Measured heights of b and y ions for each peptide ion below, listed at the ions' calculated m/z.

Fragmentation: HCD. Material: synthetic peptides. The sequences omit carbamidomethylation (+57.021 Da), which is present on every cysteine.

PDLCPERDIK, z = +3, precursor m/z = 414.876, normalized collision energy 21
492.216 = 100 "b8 2+"
260.197 = 51 "y2"
573.285 = 27 "y9 2+"
515.771 = 13 "y8 2+"
213.087 = 11 "b2"
147.113 = 10 "y1"
459.229 = 5 "y7 2+"
326.171 = 4 "b3"
486.202 = 4 "b4"
757.420 = 4 "y6"
548.758 = 3 "b9 2+"
379.214 = 1 "y6 2+"

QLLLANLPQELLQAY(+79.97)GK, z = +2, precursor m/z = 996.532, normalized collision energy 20
1226.582 = 100 "y10"
766.482 = 29 "b7"
1453.709 = 21 "y12"
518.201 = 17 "y4"
875.961 = 17 "y15 2+"
646.260 = 16 "y5"
1524.746 = 16 "y13"
355.234 = 13 "b3"
1339.666 = 13 "y11"
447.164 = 12 "y3"
539.355 = 11 "b5"
759.344 = 11 "y6"
204.134 = 10 "y2"
819.419 = 10 "y14 2+"
468.318 = 9 "b4"
653.398 = 9 "b6"
1346.804 = 8 "b12"
872.428 = 7 "y7"
1637.830 = 7 "y14"
242.150 = 3 "b2"
762.877 = 3 "y13 2+"
1001.470 = 3 "y8"
1233.720 = 3 "b11"
1474.863 = 3 "b13"
1545.900 = 3 "b14"
1788.930 = 3 "b15"

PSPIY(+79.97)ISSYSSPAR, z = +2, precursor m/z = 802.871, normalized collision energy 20
710.829 = 100 "y12 2+"
854.400 = 8 "y8"
517.273 = 7 "y5"
754.345 = 7 "y13 2+"
967.484 = 7 "y9"
751.343 = 6 "b6"
343.209 = 5 "y3"
638.259 = 5 "b5"
430.241 = 4 "y4"
767.368 = 4 "y7"
838.375 = 4 "b7"
1210.514 = 4 "y10"
395.229 = 3 "b4"
680.336 = 3 "y6"
1088.470 = 3 "b9"
185.092 = 2 "b2"
1175.502 = 2 "b10"
1420.651 = 2 "y12"

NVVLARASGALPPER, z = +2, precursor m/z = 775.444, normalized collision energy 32
1052.621 = 100 "b11"
175.119 = 71 "y1"
498.267 = 54 "y4"
1375.769 = 42 "b14"
897.479 = 34 "y9"
214.119 = 28 "b2"
313.187 = 28 "b3"
939.537 = 25 "b10"
826.442 = 17 "y8"
653.409 = 9 "b6"
739.410 = 7 "y7"
426.271 = 6 "b4"
668.888 = 6 "y13 2+"
611.351 = 5 "y5"
619.354 = 4 "y12 2+"